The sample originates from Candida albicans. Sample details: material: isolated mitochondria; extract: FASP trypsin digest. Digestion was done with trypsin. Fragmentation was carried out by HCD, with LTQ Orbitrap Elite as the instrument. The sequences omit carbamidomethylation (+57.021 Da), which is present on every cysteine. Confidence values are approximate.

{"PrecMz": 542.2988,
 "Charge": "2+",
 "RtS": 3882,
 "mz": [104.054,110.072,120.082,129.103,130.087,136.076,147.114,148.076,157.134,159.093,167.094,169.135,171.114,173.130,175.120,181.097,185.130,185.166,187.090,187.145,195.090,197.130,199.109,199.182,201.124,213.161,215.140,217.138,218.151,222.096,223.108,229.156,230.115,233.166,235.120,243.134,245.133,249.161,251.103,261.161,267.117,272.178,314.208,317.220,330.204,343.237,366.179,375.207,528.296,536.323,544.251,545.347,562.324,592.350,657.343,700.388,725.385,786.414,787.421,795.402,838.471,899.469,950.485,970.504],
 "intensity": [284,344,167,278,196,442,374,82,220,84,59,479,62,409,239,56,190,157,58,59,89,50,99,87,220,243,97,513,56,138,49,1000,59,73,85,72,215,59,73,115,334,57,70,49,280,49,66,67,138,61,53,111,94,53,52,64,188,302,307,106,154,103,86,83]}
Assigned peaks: 147.114 y1 +K; 528.296 y4 +PHF; 657.343 y5 +E; 899.469 y7 +LE; 970.504 y8 +A; 185.130 b2 +LA; 129.103 y1-H2O; 130.087 y1-NH3; 157.134 a2; 110.072 imm H; 120.082 imm F
Leading candidate: LALEEPHFK [0.99]
Molecular formula: C51H78N12O14; Theoretical neutral mass: 1082.5760 Da; Mass error: +6.5 ppm; Share of listed intensity explained: 20%; Backbone bonds with an ion: 5 of 8; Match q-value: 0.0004; From protein: Large ribosomal subunit protein uL23m (MRP20, A0A1D8PCJ1); Residues: 106-114